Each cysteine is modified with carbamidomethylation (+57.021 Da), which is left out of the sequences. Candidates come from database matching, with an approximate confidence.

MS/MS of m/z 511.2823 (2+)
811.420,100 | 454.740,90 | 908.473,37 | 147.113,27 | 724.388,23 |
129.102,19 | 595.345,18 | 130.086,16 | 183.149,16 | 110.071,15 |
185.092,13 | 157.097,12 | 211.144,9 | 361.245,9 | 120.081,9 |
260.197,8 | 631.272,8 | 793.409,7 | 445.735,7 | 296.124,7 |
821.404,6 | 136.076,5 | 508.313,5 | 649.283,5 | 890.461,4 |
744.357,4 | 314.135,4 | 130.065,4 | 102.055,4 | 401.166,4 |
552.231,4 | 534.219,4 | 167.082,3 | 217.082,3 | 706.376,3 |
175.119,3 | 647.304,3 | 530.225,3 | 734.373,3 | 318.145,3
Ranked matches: {"LPSESFTLK": 0.99}
PTMs: none
Elemental formula: C47H76N10O15
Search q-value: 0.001
From protein: Corticosteroid-binding globulin (Serpina6, Q06770)
Position in protein: 362-370
Measured neutral mass: 1020.550 Da
Interpreted peaks:
mz,ion
147.11,y1
260.20,y2
361.25,y3
508.31,y4
595.35,y5
724.39,y6
811.42,y7
908.47,y8
454.74,y8²⁺
211.14,b2
129.10,y1-H2O
130.09,y1-NH3
706.38,y6-H2O
793.41,y7-H2O
890.46,y8-H2O
445.74,y8-H2O²⁺
744.36,b7-H2O
183.15,a2
157.10,internal PS-CO
167.08,internal PS-H2O
185.09,internal PS
217.08,internal SE
296.12,internal PSE-H2O
314.14,internal PSE
401.17,internal PSES
649.28,internal PSESFT
102.06,immonium E
120.08,immonium F

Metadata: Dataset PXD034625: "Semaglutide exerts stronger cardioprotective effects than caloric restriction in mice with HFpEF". Source organism: Mus musculus. Conditions of this sample: material: blood plasma. The digestion used trypsin. Acquired with HCD fragmentation.